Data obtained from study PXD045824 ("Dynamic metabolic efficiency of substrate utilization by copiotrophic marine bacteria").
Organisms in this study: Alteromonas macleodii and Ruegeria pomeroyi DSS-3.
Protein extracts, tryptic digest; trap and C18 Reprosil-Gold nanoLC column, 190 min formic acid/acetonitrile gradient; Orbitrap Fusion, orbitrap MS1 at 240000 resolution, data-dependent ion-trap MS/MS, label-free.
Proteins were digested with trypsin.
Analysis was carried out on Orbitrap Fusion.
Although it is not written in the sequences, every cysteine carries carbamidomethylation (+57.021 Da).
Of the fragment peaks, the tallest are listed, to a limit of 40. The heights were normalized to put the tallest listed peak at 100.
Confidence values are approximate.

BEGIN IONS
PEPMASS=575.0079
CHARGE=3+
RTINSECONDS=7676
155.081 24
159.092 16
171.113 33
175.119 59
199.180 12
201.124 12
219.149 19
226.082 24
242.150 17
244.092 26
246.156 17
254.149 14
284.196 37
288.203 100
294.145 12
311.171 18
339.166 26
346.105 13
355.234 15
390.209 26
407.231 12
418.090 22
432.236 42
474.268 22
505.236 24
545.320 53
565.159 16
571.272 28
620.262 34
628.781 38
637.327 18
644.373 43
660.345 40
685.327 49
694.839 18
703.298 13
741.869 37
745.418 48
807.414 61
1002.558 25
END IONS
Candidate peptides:
#1 GLLLAPGVSGITGLADLR [0.90]
Mass error: -1.2 ppm | Bonds covered: 8 of 17 | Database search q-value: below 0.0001 | Order taken from the database: G1-L2, L4-V8, S9-I11, G13-L14, A15-D16
Labelled peaks: [(175.12, "y1"), (288.20, "y2"), (474.27, "y4"), (644.37, "y6"), (745.42, "y7"), (1002.56, "y10"), (171.11, "b2"), (284.20, "b3"), (242.15, "GLA internal"), (254.15, "PGV internal")]